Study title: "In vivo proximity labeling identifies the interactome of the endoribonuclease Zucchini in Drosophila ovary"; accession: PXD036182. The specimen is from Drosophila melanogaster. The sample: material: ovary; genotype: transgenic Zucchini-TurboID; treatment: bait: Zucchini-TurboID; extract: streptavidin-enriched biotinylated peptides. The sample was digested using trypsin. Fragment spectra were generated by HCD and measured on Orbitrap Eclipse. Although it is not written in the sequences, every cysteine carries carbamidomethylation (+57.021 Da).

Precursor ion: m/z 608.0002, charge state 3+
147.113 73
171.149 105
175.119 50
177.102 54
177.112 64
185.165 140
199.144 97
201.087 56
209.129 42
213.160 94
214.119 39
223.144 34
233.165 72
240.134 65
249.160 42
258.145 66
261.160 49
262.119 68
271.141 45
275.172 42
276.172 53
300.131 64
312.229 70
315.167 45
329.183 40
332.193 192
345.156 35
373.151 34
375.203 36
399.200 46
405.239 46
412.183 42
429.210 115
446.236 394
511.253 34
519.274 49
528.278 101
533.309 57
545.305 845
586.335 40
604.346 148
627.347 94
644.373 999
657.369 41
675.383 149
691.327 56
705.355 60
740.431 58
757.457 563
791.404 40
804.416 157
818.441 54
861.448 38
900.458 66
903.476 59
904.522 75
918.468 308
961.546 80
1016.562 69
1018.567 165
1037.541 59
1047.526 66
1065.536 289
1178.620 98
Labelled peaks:
ion	m/z
y6	644.373
y5	545.305
y7	757.457
y4	446.236
b10	918.468
b11	1065.536
y3	332.193
y10	1018.567
b7	675.383
b6	604.346
internal LV-28	185.165
y4-17	429.210
internal VV-28	171.149
y5-17	528.278
b12	1178.620
internal VV	199.144
internal LV	213.160
y6-17	627.347
y9	961.546
y8	904.522
y1	147.113
internal FL-28	233.165
internal LVV	312.229
internal GGF	262.119
b11-18	1047.526
b10-18	900.458
y2-17	258.145
internal NGQ	300.131
a11	1037.541
y7-17	740.431
b5	533.309
internal AE	201.087
b2	276.172
internal FL	261.160
internal VNGQ	399.200
internal VNG	271.141
y3-17	315.167
y2	275.172
b7-18	657.369
internal GTVA	329.183
b6-18	586.335
internal VN	214.119
b9	861.448
internal GGFL	375.203
Suggested sequence: FKGTVAAEGGFLVVNGQK 99%
PTMs: none | Chemical formula: C83H132N22O24 | Monoisotopic mass: 1820.9785 Da | Precursor mass error: +0.2 ppm | Matched intensity: 85% | Cleavages seen: 14 of 17 | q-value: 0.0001 | Observed mass: 1820.979 Da | Order not fixed by the main ion series: F1-K2, G3-V5